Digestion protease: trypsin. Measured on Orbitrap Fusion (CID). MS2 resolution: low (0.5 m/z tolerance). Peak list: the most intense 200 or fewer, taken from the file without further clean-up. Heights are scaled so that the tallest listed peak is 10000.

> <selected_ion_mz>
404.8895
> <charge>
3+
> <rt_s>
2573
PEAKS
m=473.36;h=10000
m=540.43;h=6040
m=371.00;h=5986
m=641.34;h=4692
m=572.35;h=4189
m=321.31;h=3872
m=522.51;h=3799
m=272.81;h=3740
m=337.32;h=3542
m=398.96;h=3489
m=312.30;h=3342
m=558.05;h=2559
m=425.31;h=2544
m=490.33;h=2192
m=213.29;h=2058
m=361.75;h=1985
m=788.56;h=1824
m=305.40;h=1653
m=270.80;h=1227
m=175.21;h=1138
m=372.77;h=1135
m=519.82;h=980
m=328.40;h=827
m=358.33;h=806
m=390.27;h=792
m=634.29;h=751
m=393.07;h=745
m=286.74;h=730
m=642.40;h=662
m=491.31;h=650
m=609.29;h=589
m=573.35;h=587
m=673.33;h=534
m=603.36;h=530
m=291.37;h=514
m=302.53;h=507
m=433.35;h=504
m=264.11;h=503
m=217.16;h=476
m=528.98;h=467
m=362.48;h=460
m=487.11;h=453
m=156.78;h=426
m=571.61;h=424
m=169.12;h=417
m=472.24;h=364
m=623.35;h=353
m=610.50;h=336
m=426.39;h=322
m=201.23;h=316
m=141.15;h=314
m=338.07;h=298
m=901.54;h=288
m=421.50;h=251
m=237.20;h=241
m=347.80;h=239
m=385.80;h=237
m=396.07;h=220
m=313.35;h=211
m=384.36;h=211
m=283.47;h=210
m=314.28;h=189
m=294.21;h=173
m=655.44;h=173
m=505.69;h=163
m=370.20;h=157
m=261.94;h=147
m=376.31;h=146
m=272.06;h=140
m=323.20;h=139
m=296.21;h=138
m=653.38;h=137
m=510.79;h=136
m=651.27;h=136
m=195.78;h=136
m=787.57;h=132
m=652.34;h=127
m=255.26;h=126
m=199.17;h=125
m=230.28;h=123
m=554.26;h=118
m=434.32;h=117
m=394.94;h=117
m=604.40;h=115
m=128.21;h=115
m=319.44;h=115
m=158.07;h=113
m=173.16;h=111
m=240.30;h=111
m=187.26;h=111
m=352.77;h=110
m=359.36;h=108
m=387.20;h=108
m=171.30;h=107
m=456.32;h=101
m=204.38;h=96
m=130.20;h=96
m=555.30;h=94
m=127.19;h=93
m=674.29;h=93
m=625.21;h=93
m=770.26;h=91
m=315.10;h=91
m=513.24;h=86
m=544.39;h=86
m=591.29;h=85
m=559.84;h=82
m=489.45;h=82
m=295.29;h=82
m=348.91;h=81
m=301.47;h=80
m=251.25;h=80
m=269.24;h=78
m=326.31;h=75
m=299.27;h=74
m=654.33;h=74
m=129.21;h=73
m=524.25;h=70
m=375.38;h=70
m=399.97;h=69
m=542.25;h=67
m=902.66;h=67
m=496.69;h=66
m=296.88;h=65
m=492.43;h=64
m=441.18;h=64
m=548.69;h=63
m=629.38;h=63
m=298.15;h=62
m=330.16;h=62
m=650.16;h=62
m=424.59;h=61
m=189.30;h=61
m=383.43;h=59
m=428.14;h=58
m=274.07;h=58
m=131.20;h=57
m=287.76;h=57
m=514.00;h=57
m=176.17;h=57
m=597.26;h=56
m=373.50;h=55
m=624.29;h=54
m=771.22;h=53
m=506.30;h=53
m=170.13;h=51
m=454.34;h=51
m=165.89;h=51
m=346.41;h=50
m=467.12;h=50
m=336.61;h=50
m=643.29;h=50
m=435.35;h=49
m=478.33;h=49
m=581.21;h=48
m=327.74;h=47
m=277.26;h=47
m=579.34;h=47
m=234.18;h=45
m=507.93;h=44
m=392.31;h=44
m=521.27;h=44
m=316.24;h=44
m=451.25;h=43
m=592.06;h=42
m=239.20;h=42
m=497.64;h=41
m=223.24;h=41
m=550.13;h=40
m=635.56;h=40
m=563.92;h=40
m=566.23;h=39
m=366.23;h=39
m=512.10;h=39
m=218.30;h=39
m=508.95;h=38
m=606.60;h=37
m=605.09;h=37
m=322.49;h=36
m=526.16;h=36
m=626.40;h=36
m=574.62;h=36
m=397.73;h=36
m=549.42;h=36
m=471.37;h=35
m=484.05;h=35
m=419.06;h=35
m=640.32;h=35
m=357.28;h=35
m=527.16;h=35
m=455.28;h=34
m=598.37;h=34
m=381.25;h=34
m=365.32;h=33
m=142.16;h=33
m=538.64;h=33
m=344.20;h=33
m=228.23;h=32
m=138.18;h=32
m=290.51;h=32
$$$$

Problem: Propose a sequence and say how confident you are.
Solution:
1) [+229.1629]-QDVTDLHR [0.99]

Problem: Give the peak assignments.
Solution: y_1 = 175.21 | y_3++ = 213.29 | y_4++ = 270.80 | y_2 = 312.30 | y_5++ = 321.31 | b_4-H2O++ = 328.40 | b_4++ = 337.32 | b_1 = 358.33 | b_1 M+1 = 359.36 | y_6-H2O++ = 361.75 | y_6++ = 371.00 | b_5-H2O++ = 385.80 | precursor-H2O+++ = 398.96 | y_3 = 425.31 | y_3 M+1 = 426.39 | b_2 = 473.36 | b_7++ = 519.82 | y_4 = 540.43 | b_3 = 572.35 | b_3 M+1 = 573.35 | y_5 = 641.34 | y_5 M+1 = 642.40 | b_5 = 788.56 | b_6 = 901.54 | b_6 M+1 = 902.66

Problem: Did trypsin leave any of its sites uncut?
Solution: None.

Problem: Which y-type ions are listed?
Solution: y1, y2, y3, y4, y5 and y6.

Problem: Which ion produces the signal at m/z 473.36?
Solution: Peak at m/z 473.36, assigned b_2: the first 2 residues (QD), charge 1+.

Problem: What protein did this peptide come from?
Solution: isoleucine--tRNA ligase (PAPYR_809, A0ABQ8UWE3), residues 495 to 502.